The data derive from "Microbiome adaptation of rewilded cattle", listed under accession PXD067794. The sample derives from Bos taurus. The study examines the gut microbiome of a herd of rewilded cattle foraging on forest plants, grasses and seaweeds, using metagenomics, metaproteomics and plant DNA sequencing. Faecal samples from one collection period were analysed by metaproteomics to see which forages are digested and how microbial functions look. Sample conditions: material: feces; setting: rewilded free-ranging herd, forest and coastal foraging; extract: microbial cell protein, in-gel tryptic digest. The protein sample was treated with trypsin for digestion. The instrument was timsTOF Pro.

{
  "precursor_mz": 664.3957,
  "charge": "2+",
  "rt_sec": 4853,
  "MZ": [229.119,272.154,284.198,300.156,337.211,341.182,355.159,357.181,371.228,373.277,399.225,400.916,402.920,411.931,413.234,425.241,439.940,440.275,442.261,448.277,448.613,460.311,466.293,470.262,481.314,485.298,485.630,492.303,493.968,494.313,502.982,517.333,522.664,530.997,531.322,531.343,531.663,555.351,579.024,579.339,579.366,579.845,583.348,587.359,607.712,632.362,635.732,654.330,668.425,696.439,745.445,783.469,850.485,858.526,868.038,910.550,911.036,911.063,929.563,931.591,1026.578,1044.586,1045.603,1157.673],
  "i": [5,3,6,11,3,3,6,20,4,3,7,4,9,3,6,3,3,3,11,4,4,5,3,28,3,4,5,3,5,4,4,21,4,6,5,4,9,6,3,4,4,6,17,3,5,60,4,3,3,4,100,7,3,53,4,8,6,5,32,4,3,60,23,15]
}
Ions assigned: y6 at 745.445, y7 +I at 858.526, y8 +A at 929.563, y9 +D at 1044.586, y10 +I at 1157.673, y10(2+) at 579.339, b2 +[+57.0215]-LI at 284.198, b3 +D at 399.225, b4 +A at 470.262, b5 +I at 583.348, y9-18 at 1026.578, a3 at 371.228, a4 at 442.261, a5 at 555.351, int ID at 229.119, int IDA at 300.156, y10(2+) iso1 at 579.845
ID: [+57.0215]-LIDAIGFRPLR (confidence 85%)
PTMs: carbamidomethylation on the N-terminus
Calculated mass: 1326.7772 Da
Precursor mass error: -0.3 ppm
Protein's organism: Bos taurus